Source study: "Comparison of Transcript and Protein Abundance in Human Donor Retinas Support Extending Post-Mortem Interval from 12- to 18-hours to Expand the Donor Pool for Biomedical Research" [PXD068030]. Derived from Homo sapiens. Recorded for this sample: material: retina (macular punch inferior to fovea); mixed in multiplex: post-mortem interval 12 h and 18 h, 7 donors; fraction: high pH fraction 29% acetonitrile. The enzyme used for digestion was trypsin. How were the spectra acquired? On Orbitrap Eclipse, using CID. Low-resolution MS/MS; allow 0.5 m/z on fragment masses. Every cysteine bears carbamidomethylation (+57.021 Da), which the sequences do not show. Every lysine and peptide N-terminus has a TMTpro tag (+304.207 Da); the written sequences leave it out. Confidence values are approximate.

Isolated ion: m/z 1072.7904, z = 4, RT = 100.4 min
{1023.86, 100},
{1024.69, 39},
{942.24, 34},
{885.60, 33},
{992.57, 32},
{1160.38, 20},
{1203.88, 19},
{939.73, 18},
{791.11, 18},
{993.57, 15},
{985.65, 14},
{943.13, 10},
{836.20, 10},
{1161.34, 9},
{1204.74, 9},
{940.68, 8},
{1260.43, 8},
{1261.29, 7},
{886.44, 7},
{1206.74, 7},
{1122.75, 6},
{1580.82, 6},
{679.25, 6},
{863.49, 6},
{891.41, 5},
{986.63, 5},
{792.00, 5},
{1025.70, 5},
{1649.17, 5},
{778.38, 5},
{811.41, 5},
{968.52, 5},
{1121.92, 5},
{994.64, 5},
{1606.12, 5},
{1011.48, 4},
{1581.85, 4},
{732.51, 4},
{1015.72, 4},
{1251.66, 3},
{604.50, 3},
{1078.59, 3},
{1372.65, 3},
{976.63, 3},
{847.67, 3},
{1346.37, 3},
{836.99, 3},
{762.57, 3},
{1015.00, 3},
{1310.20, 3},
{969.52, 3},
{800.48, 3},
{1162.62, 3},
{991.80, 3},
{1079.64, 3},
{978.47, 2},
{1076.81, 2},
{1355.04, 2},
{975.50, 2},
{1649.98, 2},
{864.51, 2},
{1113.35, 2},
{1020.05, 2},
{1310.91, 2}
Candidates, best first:
1. VTVQMEPSDSYEVLSCIPAPSLPYNQPGICYTLVR (99%)
Modifications: only the fixed ones
Bonds covered: 14 of 34
From protein: Coatomer subunit gamma-2 (COPG2, Q9UBF2)
Position in protein: 674-708
Taxon: Homo sapiens
Measured neutral mass: 4287.132 Da
Order taken from the database: V1-V3, P7-E12, C16-I17, P18-A19, P20-L22, P23-N25, P27-I29, C30-R35
Fragment ions: y(18)++ = 1023.86; b(14)++ = 942.24; b(13)++ = 885.60; b(6)+ = 992.57; y(20)++ = 1160.38; y(21)++ = 1203.88; y(16)++ = 939.73; y(13)++ = 791.11; b(6)+ isotope = 993.57; b(15)++ = 985.65; b(12)++ = 836.20; y(22)++ = 1260.43; y(10)+ = 1206.74; y(13)+ = 1580.82; b(5)+ = 863.49; y(6)+ = 811.41; y(13)+ isotope = 1581.85; b(4)+ = 732.51; b(3)+ = 604.50; y(9)+ = 1078.59; y(9)+ isotope = 1079.64; b(5)+ isotope = 864.51